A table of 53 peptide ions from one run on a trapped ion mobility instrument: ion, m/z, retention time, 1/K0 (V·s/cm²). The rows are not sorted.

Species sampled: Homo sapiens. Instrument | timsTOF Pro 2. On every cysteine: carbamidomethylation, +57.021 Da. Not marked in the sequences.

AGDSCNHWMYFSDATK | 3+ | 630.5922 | 59.2 min | 0.884
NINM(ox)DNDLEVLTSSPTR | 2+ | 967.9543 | 65.5 min | 1.147
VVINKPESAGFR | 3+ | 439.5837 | 40.8 min | 0.831
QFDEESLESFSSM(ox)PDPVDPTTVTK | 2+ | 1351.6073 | 79.6 min | 1.322
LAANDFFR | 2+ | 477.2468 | 61.7 min | 0.854
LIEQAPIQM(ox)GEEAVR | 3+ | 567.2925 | 57.3 min | 0.871
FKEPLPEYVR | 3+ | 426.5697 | 54.3 min | 0.812
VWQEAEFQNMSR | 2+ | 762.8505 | 59.4 min | 1.035
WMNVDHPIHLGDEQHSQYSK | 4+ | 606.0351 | 52.7 min | 0.925
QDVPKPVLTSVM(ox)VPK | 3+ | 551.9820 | 60.4 min | 0.913
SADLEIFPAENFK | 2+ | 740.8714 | 78.7 min | 1.025
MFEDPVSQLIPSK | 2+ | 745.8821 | 82.7 min | 1.029
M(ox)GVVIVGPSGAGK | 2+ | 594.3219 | 47.9 min | 0.925
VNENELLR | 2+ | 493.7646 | 44.0 min | 0.869
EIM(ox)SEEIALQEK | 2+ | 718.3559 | 52.4 min | 1.025
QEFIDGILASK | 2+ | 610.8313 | 72.0 min | 0.950
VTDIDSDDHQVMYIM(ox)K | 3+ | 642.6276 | 56.8 min | 0.945
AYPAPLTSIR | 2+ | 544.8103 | 58.4 min | 0.907
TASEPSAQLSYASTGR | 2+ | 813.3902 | 45.8 min | 1.061
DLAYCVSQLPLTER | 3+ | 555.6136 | 78.5 min | 0.800
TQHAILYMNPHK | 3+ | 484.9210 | 34.7 min | 0.818
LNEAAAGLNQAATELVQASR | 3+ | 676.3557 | 78.4 min | 0.972
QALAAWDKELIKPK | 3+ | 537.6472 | 56.9 min | 0.855
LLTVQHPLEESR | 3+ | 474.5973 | 47.2 min | 0.836
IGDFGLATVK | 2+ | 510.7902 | 62.3 min | 0.881
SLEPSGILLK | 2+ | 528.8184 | 64.8 min | 0.882
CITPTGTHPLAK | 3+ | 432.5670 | 34.3 min | 0.828
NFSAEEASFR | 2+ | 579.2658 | 49.6 min | 0.918
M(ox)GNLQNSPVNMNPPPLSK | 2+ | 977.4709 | 60.9 min | 1.159
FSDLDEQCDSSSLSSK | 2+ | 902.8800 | 48.7 min | 1.122
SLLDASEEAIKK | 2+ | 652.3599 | 55.3 min | 1.008
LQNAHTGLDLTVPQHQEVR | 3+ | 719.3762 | 50.8 min | 1.005
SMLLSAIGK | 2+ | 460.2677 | 62.4 min | 0.838
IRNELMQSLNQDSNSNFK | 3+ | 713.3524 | 58.7 min | 0.916
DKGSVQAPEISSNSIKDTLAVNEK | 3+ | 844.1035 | 61.6 min | 1.017
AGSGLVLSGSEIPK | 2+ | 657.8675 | 60.7 min | 1.006
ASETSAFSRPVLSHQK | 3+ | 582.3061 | 36.3 min | 0.912
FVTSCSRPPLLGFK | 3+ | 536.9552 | 64.0 min | 0.858
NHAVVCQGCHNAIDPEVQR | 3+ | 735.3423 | 35.9 min | 0.984
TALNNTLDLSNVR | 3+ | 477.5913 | 62.5 min | 0.812
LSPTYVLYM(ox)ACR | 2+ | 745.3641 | 67.1 min | 1.027
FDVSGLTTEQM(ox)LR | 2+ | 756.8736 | 67.3 min | 1.042
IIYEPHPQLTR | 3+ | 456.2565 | 48.6 min | 0.859
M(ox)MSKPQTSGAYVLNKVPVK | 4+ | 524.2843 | 51.3 min | 0.924
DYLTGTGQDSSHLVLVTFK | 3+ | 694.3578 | 79.3 min | 0.972
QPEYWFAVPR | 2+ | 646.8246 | 74.4 min | 0.965
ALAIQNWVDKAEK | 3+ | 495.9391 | 63.8 min | 0.806
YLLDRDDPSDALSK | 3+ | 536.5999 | 57.0 min | 0.800
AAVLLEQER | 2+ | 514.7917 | 44.8 min | 0.885
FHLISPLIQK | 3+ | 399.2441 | 65.4 min | 0.758
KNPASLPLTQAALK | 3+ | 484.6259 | 55.2 min | 0.847
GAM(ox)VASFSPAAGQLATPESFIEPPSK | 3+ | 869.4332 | 85.4 min | 1.008
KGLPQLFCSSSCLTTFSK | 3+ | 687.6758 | 75.3 min | 0.894